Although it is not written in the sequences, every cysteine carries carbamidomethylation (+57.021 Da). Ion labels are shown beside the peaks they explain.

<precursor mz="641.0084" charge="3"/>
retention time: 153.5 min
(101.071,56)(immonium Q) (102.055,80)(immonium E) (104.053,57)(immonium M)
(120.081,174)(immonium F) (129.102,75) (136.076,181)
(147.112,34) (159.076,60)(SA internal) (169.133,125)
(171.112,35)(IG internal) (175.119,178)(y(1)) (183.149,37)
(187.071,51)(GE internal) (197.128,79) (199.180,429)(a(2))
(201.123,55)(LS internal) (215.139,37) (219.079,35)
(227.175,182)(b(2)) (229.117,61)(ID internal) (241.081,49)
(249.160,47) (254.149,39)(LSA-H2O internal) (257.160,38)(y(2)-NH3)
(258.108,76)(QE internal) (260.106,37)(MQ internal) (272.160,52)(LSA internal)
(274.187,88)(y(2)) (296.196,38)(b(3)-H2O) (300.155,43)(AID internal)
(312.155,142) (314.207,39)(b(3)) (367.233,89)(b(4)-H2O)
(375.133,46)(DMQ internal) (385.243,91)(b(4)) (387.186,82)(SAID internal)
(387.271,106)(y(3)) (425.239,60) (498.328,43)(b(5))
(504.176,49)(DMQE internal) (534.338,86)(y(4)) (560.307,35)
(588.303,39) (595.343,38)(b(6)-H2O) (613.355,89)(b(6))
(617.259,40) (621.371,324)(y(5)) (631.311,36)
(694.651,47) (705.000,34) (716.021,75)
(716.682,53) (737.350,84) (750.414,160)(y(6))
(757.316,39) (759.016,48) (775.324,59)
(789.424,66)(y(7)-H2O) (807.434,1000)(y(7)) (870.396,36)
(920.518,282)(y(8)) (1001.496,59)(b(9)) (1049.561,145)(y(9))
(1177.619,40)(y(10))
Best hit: LLSAIDMQEIGESFIVR, 99%
PTMs: none
Theoretical neutral mass: 1920.0026 Da
Precursor error: +0.4 ppm
Matched intensity: 75%
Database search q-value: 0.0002
Precursor neutral mass: 1920.003 Da

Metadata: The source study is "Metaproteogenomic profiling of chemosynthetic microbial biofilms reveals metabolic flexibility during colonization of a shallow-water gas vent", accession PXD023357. Experimental condition: organism: microbial mat metagenome (Epsilon- and Gammaproteobacteria); material: filamentous microbial biofilm; setting: shallow-water marine gas vent, about 3 m depth; extract: total protein, Laemmli buffer and urea, in-gel trypsin digest; method: label-free nanoLC-MS/MS, C18, Q Exactive HF, data-dependent acquisition. Peptides were generated by digestion with trypsin.